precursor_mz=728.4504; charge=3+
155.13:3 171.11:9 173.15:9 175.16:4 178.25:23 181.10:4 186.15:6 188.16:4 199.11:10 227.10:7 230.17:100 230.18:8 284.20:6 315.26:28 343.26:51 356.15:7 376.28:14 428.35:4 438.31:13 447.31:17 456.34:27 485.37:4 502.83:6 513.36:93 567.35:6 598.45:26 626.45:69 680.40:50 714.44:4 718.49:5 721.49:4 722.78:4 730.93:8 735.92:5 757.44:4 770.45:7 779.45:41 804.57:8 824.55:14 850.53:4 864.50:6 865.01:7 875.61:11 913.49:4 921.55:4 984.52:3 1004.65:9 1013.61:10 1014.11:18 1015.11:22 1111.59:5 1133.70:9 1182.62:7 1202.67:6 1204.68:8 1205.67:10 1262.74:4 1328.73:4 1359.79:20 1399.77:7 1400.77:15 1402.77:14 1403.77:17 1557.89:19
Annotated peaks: {"y1 +K(tmt)": 376.28, "y2 +A": 447.31, "y3 +K(tmt)": 804.57, "y4 +A": 875.61, "y4(2+)": 438.31, "y5 +E": 1004.65, "y5(2+)": 502.83, "y6 +E": 1133.70, "y6(2+)": 567.35, "y7 +E": 1262.74, "y8 +P": 1359.79, "y8(2+)": 680.40, "y9(2+) +T": 730.93, "y10 +P": 1557.89, "y10(2+)": 779.45, "y12(2+) +GI": 864.50, "b1 +(tmt)-I": 343.26, "b2 +L": 456.34, "b3 +G": 513.36, "b4 +I": 626.45, "b6 +PT": 824.55, "y10-18(2+)": 770.45, "a1": 315.26, "a2": 428.35, "a3": 485.37, "a4": 598.45, "precursor-17(3+)": 722.78, "LG internal": 171.11, "PT-18 internal": 181.10, "PT internal": 199.11, "PE internal": 227.10, "LGI internal": 284.20, "PEE internal": 356.15, "PEEEAK(tmt) internal": 913.49, "tag ion": 230.17, "y12(2+) 13C": 865.01}
Candidate peptides: {"(tmt)-ILGIPTPEEEAK(tmt)AK(tmt)": "confident, 99%"}
Modified residues: a TMT 6/10/11-plex tag on the N-terminus, a TMT 6/10/11-plex tag on K12 and a TMT 6/10/11-plex tag on K14
Formula: C91[13C]12H174N19[15N]3O28
Error: +5.1 ppm
Share of listed intensity explained: 75%
Bonds covered: 13 of 13
Protein match: Methylenetetrahydrofolate reductase (Dhaf_0077, B8FY41)
Protein positions: 504-517
Taxon: Desulfitobacterium hafniense
Observed mass: 2182.329 Da

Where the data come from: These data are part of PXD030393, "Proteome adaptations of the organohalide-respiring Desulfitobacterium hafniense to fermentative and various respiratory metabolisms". Source species: Desulfitobacterium hafniense DCB-2. The sample: strain: DCB-2; material: cells; extract: OFF-Gel peptide fraction; fraction: 03. Digestion was done with trypsin. Run on Orbitrap Fusion Lumos, fragmented with HCD.